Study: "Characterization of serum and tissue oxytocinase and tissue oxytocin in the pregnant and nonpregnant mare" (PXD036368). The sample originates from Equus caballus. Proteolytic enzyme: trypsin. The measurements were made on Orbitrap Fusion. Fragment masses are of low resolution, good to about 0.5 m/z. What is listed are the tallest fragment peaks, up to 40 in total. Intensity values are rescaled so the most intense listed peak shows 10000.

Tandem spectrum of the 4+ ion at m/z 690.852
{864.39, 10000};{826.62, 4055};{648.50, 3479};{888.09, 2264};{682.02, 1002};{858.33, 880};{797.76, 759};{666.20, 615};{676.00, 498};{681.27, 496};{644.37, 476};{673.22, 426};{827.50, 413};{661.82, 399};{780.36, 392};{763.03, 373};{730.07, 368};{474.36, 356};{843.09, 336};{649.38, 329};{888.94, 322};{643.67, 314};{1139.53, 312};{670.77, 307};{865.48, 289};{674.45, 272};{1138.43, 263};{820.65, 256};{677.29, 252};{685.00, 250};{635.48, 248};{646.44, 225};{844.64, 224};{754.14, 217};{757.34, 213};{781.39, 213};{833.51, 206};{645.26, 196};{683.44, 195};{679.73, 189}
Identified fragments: 864.39 (y22 3+), 826.62 (y21 3+), 888.09 (y23 3+), 858.33 (b15 2+ or y22-H2O 3+), 474.36 (y4), 844.64 (y14 2+)
Call: VALSNM(ox)NVIDRKPYPDDENVVEVK
Estimated confidence: probable, 90%
Modifications: oxidation on M6
Monoisotopic mass: 2759.3800 Da
Bonds covered: 5 of 23
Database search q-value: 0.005
Protein match: Aminopeptidase (NPEPPS, A0A5F5PJE0)
Species: Equus caballus
Observed mass: 2759.379 Da
Residues the ladder does not order: S4-D10, R11-V20, V21-K24